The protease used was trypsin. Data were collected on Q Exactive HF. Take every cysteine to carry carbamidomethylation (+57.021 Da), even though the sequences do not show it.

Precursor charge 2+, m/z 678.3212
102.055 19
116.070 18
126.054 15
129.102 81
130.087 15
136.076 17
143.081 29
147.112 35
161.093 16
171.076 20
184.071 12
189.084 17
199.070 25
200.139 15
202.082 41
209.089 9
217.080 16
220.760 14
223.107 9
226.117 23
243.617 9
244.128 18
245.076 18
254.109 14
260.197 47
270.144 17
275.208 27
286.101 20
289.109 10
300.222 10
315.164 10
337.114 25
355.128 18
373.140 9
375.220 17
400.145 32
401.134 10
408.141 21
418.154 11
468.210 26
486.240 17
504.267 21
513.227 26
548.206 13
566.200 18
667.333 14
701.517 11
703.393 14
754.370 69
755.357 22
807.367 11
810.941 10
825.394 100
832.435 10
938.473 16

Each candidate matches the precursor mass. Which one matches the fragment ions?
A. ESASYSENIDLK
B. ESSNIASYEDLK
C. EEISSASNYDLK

B, peptide ESSNIASYEDLK.

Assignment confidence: confident
Identified fragments:
a1 102.06
y1-H2O 129.10
y1-NH3 130.09
immonium Y 136.08
y1 147.11
int. SN-H2O 184.07
a2 189.08
b2-H2O 199.07
int. SN 202.08
b2 217.08
int. ED 245.08
y2 260.20
b3-H2O 286.10
int. SNI 315.16
y3 375.22
b4-H2O 400.15
b4-NH3 401.13
int. YED 408.14
b4 418.15
y4 504.27
b5-H2O 513.23
y5 667.33
y6 754.37
y7 825.39
y8 938.47